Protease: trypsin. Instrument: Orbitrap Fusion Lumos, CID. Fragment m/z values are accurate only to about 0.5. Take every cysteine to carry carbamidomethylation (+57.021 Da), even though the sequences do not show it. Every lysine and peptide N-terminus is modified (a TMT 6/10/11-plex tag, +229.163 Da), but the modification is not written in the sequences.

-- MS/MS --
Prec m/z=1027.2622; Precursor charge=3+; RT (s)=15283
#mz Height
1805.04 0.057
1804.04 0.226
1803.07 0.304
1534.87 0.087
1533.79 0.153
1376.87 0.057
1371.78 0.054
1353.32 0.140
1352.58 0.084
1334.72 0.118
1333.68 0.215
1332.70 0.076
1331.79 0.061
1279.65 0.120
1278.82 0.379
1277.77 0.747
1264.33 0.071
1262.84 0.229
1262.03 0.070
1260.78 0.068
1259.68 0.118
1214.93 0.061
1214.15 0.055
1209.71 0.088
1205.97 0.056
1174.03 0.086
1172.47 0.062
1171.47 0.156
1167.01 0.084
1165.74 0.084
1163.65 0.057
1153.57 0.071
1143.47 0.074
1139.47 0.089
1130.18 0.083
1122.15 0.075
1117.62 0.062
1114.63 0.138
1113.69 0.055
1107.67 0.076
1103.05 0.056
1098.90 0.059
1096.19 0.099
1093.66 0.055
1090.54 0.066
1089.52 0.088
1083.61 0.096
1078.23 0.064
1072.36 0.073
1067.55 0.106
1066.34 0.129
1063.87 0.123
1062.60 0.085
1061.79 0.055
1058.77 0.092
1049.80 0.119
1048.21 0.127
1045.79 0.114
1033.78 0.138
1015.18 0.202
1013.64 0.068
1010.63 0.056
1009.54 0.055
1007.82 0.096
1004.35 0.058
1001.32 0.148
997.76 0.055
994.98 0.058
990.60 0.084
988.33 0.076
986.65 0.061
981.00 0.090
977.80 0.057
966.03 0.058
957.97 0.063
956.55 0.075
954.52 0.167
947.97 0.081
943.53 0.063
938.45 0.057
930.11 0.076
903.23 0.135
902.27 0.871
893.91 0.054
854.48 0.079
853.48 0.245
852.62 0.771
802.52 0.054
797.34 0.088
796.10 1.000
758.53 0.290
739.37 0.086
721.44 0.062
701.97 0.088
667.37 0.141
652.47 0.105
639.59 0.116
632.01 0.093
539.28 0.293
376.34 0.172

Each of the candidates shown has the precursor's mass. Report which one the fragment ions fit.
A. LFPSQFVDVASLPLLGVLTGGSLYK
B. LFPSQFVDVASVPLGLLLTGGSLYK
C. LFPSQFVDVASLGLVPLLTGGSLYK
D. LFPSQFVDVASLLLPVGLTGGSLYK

Best fit: C
Number of matched b and y ions: 17 for A, 15 for B, 20 for C and 16 for D.

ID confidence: firm
Fragment annotation:
y1	376.34
y2	539.28
b9 2+	632.01
y10 2+	639.59
y3	652.47
b10 2+	667.37
y4-H2O	721.44
y4	739.37
b12-H2O 2+	758.53
b13 2+	796.10
b5	802.52
b14 2+	852.62
y6	853.48
y6 isotope	854.48
b15 2+	902.27
y7	954.52
b18 2+	1063.87
y19 2+	1066.34
b19 2+	1114.63
y20 2+	1139.47
b21 2+	1171.47
y10-H2O	1259.68
y10	1277.77
y10 isotope	1278.82
b10	1333.68
b10 isotope	1334.72
y11	1376.87
b12	1533.79
b12 isotope	1534.87
b15	1803.07
b15 isotope	1804.04